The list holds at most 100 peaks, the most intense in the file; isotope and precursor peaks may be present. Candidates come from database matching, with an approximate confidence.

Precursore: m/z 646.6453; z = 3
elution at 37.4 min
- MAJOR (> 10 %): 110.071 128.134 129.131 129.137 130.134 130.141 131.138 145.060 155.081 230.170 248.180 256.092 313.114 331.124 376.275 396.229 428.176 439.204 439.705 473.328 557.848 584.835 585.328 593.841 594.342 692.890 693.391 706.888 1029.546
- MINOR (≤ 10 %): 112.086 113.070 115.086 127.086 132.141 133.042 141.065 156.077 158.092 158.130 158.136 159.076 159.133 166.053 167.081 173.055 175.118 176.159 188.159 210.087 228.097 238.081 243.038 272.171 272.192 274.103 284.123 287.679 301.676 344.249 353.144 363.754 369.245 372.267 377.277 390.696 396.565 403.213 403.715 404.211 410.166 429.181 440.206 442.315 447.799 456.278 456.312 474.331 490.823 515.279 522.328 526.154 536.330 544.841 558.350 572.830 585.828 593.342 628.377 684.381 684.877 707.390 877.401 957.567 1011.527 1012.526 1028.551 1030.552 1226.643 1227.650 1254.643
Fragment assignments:
y2 +S[+79.9663]G 243.038
y5 +PGE 526.154
b2++ +[+229.1629]-K[+229.1629]R 372.267
b4++ +PA 456.312
b5++ +C[+57.0215] 536.330
b6++ +D 593.841
b8++ +PE 706.888
y2-H3PO4 145.060
y3-H3PO4 274.103
y4-H3PO4 331.124
y5-H3PO4 428.176
b2-NH3++ 363.754
b4-NH3++ 447.799
b6-H2O++ 584.835
b6-NH3++ 585.328
int. EPG 284.123
imm. R-NH3 112.086
imm. C(cam) 133.042
cleaved tag 230.170
tag reporter 128.134
tag reporter 129.131
tag reporter 129.137
tag reporter 130.134
tag reporter 130.141
tag reporter 131.138
tag reporter isotope 132.141
y5-H3PO4 isotope 429.181
b6-NH3++ isotope 585.828
b6++ isotope 594.342
b8++ isotope 707.390
Candidates, best first: {"[+229.1629]-K[+229.1629]RPAC[+57.0215]DPEPGES[+79.9663]G": 0.99}
Modifications: a TMT 6/10/11-plex tag on the N-terminus, a TMT 6/10/11-plex tag on K1, carbamidomethylation on C5 and phosphorylation on S12
Molecular formula: C72[13C]8H131N20[15N]2O29PS
Calculated monoisotopic mass: 1936.9120 Da
Mass error: +1.1 ppm
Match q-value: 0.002
Source protein: E3 ubiquitin-protein ligase RNF113A (RNF113A, O15541)
Protein positions: 32-44
Protein's organism: Homo sapiens
Neutral mass: 1936.914 Da
Stretches of unproven order: K1-R2, P3-A4, P7-E8, P9-E11, S12-G13

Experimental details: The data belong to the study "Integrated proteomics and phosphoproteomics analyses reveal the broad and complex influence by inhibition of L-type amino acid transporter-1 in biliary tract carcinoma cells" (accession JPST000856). The sample material stems from Homo sapiens. Recorded for this sample: strain: KKU-213; material: biliary tract cancer cells; extract: IMAC phosphopeptide enrichment. The proteins had been digested by trypsin. MS/MS acquired on Q Exactive.